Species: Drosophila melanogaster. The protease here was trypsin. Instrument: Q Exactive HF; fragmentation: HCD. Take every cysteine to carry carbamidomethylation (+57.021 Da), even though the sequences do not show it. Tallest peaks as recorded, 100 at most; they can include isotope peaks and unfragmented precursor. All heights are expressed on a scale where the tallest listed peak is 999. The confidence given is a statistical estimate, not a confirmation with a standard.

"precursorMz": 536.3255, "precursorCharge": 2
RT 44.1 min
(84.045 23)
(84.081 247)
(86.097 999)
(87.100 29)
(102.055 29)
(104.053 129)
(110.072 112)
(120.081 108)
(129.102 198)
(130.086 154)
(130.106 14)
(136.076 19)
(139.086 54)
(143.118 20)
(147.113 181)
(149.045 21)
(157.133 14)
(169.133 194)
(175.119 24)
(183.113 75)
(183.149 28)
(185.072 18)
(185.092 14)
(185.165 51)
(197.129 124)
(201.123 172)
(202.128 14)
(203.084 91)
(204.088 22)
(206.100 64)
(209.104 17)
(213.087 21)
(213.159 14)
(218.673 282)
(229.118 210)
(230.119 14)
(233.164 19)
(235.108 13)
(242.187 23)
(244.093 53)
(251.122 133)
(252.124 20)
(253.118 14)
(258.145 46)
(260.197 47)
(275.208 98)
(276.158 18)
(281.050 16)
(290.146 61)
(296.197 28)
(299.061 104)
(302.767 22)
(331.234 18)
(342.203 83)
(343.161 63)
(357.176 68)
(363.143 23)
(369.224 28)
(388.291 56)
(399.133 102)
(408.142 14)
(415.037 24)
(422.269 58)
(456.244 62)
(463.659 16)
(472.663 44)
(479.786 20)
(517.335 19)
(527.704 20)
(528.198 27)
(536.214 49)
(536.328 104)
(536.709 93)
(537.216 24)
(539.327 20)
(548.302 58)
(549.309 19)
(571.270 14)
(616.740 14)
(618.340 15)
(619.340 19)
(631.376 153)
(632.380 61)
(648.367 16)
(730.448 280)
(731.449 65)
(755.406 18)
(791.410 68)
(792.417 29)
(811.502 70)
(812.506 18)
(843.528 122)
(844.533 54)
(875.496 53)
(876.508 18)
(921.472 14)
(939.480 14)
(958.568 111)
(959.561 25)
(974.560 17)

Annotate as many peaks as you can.
147.113 (y1) | 275.208 (y2) | 388.291 (y3) | 517.335 (y4) | 631.376 (y5) | 730.448 (y6) | 843.528 (y7) | 422.269 (y7^2) | 958.568 (y8) | 479.786 (y8^2) | 229.118 (b2) | 342.203 (b3) | 129.102 (y1-18) | 130.086 (y1-17) | 201.123 (a2) | 536.328 (prec^2) | 185.165 (int. IV-28) | 213.159 (int. IV) | 242.187 (int. IK) | 244.093 (int. NE) | 343.161 (int. VNE) | 357.176 (int. NEI) | 456.244 (int. IVNE) | 84.045 (immonium E-18) | 84.081 (immonium K-17) | 86.097 (immonium L/I) | 102.055 (immonium E) | 87.100 (immonium L/I iso1) | 130.106 (y1-18 iso1) | 202.128 (a2 iso1) | 230.119 (b2 iso1) | 632.380 (y5 iso1) | 731.449 (y6 iso1) | 844.533 (y7 iso1)

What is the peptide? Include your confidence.
LDIVNEIKK
Conf.: 0.99

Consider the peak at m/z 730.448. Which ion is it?
The ion at m/z 730.448 is y6, corresponding to the last 6 residues (VNEIKK), charge 1+.